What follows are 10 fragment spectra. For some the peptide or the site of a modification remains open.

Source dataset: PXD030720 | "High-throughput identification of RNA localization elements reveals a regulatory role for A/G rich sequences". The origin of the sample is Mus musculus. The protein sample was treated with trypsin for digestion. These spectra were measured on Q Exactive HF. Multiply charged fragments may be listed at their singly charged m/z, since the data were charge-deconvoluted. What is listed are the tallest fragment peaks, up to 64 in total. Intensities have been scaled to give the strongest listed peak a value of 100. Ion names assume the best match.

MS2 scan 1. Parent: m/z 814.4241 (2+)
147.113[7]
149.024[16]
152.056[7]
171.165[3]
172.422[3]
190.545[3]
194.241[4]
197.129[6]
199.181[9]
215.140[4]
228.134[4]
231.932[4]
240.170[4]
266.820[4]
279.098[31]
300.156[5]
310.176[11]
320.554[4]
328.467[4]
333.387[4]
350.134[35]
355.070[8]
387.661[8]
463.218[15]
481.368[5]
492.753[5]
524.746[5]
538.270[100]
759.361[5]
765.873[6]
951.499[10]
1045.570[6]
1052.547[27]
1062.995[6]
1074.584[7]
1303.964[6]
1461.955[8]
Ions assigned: 147.113 [y1 +K]; 310.176 [y2 +Y]; 538.270 [y4 +PM]; 951.499 [y8]; 1052.547 [y9 +T]; 279.098 [b2 +YD]; 350.134 [b3 +A]; 463.218 [b4 +L]; 197.129 [int(VP)]; 215.140 [int(IT)]; 228.134 [int(NL)]; 300.156 [int(DAL)]
Proposed peptide: YDALITSNLVPMYK, probability 99%

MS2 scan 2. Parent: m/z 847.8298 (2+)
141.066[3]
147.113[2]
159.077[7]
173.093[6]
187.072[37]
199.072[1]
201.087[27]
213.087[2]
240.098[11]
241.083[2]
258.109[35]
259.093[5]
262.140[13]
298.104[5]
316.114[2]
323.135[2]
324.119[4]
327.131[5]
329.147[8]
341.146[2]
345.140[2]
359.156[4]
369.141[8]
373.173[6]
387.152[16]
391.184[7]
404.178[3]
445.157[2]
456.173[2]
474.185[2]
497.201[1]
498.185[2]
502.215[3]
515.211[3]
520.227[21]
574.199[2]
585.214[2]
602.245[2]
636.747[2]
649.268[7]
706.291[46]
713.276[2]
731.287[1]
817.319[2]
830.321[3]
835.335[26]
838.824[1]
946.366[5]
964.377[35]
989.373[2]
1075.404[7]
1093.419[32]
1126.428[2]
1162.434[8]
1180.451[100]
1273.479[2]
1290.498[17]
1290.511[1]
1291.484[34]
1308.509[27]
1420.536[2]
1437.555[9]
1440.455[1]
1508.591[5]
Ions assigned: 147.113 [y1 +K]; 262.140 [y2 +D]; 391.184 [y3 +E]; 520.227 [y4 +E]; 649.268 [y5 +E]; 706.291 [y6 +G]; 835.335 [y7 +E]; 964.377 [y8 +E]; 1093.419 [y9 +E]; 1180.451 [y10 +S]; 1308.509 [y11 +Q]; 1437.555 [y12 +E]; 1508.591 [y13 +A]; 187.072 [b2 +GE]; 258.109 [b3 +A]; 387.152 [b4 +E]; 515.211 [b5 +Q]; 602.245 [b6 +S]; 731.287 [b7 +E]; 989.373 [b9 +EE]; 373.173 [y3-H2O]; 502.215 [y4-H2O]; 817.319 [y7-H2O]; 946.366 [y8-H2O]; 1075.404 [y9-H2O]; 1162.434 [y10-H2O]; 1290.498 [y11-H2O]; 1291.484 [y11-NH3]; 1420.536 [y12-NH3]; 240.098 [b3-H2O]; 369.141 [b4-H2O]; 497.201 [b5-H2O]; 498.185 [b5-NH3]; 585.214 [b6-NH3]; 713.276 [b7-H2O]; 159.077 [a2]; 359.156 [a4]; 838.824 [precursor-H2O²⁺]; 173.093 [int(EA-CO)]; 201.087 [int(EA)]; 241.083 [int(EE-H2O)]; 259.093 [int(EE)]; 298.104 [int(EEG-H2O)]; 316.114 [int(EEG)]; 327.131 [int(EQS-H2O)]; 329.147 [int(AEQ)]; 345.140 [int(EQS)]; 445.157 [int(EEEG)]; 474.185 [int(EQSE)]
Proposed peptide: GEAEQSEEEGEEEDK, probability 99%

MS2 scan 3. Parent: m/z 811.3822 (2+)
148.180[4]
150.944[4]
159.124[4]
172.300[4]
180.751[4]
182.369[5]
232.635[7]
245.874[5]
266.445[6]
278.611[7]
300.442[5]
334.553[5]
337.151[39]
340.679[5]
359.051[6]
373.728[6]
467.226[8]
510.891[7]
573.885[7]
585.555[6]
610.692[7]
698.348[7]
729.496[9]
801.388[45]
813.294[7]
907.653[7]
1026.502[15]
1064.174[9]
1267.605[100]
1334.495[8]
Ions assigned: 801.388 [y11]; 1026.502 [y13 +PQ]; 1267.605 [y16 +PSG]; 337.151 [b3-H2O]; 467.226 [int(PQPSG)]
Proposed peptide: EPQPSGPQPSGGAGGGGGK, probability 60%

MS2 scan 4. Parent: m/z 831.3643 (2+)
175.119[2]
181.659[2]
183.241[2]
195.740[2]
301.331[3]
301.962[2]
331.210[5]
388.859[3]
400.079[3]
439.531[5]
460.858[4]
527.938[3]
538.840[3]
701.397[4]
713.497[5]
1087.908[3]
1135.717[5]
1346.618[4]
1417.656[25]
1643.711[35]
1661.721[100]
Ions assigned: 175.119 [y1 +R]; 331.210 [y3 +GV]; 701.397 [y7]; 1346.618 [y13]; 1417.656 [y14 +A]; 1661.721 [precursor]
Proposed peptide: EDAGDDDDKEGAIGVR, probability 90%

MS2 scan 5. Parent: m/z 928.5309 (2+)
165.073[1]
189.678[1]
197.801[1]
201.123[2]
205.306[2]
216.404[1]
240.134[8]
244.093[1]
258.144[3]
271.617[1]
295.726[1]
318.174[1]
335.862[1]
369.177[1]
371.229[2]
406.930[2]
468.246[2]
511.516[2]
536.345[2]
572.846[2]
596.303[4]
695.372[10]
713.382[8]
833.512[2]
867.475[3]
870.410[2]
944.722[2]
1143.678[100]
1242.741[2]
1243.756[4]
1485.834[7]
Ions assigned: 536.345 [y4]; 833.512 [y7 +PSL]; 1143.678 [y10 +PVN]; 1242.741 [y11 +V]; 1485.834 [y13 +DQ]; 258.144 [b3 +GTV]; 371.229 [b4 +L]; 713.382 [b7 +DQV]; 240.134 [b3-H2O]; 468.246 [b5-H2O]; 596.303 [b6-H2O]; 695.372 [b7-H2O]; 201.123 [int(TV)]; 244.093 [int(DQ)]
Proposed peptide: GTVLDQVPVNPSLYLIK, probability 90%

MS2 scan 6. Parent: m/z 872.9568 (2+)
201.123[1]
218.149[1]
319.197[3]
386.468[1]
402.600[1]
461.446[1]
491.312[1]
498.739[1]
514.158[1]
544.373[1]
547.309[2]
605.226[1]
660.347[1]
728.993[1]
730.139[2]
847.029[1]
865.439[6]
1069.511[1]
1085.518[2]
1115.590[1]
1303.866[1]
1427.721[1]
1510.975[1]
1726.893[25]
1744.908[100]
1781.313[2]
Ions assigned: 218.149 [y2 +AK]; 319.197 [y3 +T]; 547.309 [y5 +LD]; 1085.518 [b10]; 201.123 [y2-NH3]; 498.739 [b9-H2O²⁺]; 1744.908 [precursor]
Proposed peptide: QEVDRLDASAILDTAK, probability 90%

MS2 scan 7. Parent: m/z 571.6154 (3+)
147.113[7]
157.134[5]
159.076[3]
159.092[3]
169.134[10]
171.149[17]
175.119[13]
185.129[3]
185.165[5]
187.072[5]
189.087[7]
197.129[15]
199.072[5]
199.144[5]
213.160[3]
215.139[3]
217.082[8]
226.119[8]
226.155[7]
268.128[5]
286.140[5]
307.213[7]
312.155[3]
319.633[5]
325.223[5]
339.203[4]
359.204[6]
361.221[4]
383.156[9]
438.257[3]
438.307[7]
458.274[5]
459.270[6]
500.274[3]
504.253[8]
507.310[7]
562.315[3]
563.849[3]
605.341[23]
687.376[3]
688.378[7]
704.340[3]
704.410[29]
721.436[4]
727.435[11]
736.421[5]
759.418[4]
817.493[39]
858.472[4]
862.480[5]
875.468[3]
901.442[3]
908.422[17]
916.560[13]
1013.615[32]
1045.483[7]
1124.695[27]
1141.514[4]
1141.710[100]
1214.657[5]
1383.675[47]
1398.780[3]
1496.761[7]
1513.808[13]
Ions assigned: 175.119 [y1 +R]; 504.253 [y5]; 704.340 [y7 +AE]; 908.422 [y9 +GF]; 1045.483 [y10 +H]; 1383.675 [y13 +PQL]; 1496.761 [y14 +L]; 217.082 [b2 +DT]; 199.072 [b2-H2O]; 312.155 [b3-H2O]; 189.087 [a2]
Proposed peptide: DTLPQLHGFAEGSGQR, probability 90%

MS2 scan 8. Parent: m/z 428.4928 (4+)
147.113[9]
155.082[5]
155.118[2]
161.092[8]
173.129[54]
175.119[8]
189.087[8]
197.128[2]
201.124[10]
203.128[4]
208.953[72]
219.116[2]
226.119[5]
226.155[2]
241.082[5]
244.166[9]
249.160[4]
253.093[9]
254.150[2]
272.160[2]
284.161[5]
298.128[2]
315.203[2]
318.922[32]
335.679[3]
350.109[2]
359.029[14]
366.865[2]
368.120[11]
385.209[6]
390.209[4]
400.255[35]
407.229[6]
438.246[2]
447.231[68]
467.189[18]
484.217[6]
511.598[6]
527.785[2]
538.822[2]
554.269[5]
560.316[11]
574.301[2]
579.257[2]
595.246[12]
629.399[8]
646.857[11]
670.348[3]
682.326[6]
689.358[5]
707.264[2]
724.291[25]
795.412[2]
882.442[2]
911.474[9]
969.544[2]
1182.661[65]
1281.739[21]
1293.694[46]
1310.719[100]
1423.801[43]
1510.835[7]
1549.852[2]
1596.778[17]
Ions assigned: 147.113 [y1 +K]; 400.255 [y4 +PGV]; 629.399 [y6 +TK]; 315.203 [y6²⁺]; 969.544 [y9 +PQD]; 1182.661 [y11 +GR]; 1310.719 [y12 +Q]; 1423.801 [y13 +L]; 1510.835 [y14 +S]; 201.124 [b2 +VT]; 646.857 [y12-H2O²⁺]; 1293.694 [b12-H2O]; 173.129 [a2]; 155.082 [int(PG)]; 161.092 [int(TS-CO)]; 189.087 [int(TS)]; 226.119 [int(PQ)]; 226.155 [int(KP)]; 254.150 [int(PGV)]
Proposed peptide: VTSLQGRPQDTKPGVK, probability 99%

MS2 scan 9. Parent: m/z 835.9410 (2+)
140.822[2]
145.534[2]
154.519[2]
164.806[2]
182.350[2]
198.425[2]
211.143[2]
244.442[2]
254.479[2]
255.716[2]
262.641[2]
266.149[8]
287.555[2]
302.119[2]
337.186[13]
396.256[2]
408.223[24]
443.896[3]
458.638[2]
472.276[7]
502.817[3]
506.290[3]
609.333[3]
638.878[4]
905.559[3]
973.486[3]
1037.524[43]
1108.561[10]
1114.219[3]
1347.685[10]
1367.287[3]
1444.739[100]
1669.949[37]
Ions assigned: 472.276 [y4]; 1037.524 [y10]; 1108.561 [y11 +A]; 1347.685 [y14 +PAA]; 1444.739 [y15 +P]; 211.143 [int(LP)]; 266.149 [int(PPA)]; 337.186 [int(PPAA)]; 408.223 [int(PPAAA)]
Proposed peptide: (ac)-ALPPAAAPPGANEPLDK, probability 90%

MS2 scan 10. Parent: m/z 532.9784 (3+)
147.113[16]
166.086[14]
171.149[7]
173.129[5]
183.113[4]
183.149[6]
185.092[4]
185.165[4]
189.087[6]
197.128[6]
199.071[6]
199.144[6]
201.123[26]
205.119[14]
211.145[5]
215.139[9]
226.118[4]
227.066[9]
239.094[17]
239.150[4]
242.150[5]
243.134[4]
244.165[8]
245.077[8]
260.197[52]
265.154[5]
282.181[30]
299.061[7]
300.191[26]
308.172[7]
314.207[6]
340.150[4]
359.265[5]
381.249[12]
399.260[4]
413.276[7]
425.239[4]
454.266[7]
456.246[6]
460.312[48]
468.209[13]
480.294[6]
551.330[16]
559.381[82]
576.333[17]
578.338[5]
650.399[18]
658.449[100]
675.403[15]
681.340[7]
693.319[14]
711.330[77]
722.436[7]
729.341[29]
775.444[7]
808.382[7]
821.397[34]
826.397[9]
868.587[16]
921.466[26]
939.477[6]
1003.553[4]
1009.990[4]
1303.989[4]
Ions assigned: 147.113 [y1 +K]; 260.197 [y2 +L]; 359.265 [y3 +V]; 460.312 [y4 +T]; 559.381 [y5 +V]; 658.449 [y6 +V]; 868.587 [y8 +PL]; 245.077 [b2 +ED]; 729.341 [b6]; 826.397 [b7 +P]; 939.477 [b8 +L]; 227.066 [b2-H2O]; 340.150 [b3-H2O]; 468.209 [b4-H2O]; 711.330 [b6-H2O]; 808.382 [b7-H2O]; 921.466 [b8-H2O]; 171.149 [int(VV-CO)]; 173.129 [int(VT-CO)]; 183.113 [int(VT-H2O)]; 183.149 [int(PL-CO)]; 199.144 [int(VV)]; 201.123 [int(VT)]; 211.145 [int(PL)]; 242.150 [int(LQ)]; 282.181 [int(VVT-H2O)]; 300.191 [int(VVT)]; 314.207 [int(TVL)]; 399.260 [int(VVTV)]; 413.276 [int(LVVT)]; 425.239 [int(DPLV)]; 454.266 [int(KDPL)]
Proposed peptide: EDLQKDPLVVTVLK, probability 99%